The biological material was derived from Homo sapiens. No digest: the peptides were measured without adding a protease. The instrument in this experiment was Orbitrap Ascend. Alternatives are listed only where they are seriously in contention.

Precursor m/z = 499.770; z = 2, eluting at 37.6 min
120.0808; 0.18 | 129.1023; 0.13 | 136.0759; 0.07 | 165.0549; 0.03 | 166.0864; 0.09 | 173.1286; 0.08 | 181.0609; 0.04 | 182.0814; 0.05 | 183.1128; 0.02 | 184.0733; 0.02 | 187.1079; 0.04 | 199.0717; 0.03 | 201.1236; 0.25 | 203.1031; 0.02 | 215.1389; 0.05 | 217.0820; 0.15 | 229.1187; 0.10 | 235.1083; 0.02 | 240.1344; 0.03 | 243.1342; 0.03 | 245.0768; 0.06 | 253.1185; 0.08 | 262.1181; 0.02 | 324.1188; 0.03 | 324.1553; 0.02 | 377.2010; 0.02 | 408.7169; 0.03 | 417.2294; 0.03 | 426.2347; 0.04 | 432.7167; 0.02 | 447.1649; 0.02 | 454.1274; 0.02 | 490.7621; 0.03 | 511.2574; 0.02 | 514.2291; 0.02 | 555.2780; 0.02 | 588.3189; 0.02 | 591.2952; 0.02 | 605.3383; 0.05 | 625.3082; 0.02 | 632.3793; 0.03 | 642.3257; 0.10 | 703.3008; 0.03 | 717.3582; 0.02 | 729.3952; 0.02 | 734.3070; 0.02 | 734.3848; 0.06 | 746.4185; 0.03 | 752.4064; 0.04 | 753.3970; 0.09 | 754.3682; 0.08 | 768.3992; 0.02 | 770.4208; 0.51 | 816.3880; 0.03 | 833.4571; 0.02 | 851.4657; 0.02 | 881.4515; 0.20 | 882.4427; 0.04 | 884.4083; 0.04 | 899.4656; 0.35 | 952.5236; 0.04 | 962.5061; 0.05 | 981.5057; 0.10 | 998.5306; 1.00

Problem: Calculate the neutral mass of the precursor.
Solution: The value is 997.525 Da, the product of (m/z − 1.00728) and 2.

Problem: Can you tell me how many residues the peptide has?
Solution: 8 residues.

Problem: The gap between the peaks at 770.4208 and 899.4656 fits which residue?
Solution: Gap 129.0448: glutamate (E), residue mass 129.0426.

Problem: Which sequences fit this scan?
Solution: {"VEKKFNSF": 0.99}

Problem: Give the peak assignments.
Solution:
* 120.0808 = immonium F
* 166.0864 = y1+
* 201.1236 = a2+
* 229.1187 = b2+
* 235.1083 = y2-H2O+
* 253.1185 = y2+
* 262.1181 = internal FN
* 377.2010 = y6-NH3++
* 408.7169 = b7-NH3++
* 417.2294 = b7++
* 490.7621 = parent-H2O++
* 514.2291 = y4+
* 632.3793 = b5+
* 642.3257 = y5+
* 729.3952 = b6-NH3+
* 746.4185 = b6+
* 752.4064 = y6-H2O+
* 753.3970 = y6-NH3+
* 770.4208 = y6+
* 833.4571 = b7+
* 881.4515 = y7-H2O+
* 882.4427 = y7-NH3+
* 899.4656 = y7+
* 998.5306 = parent+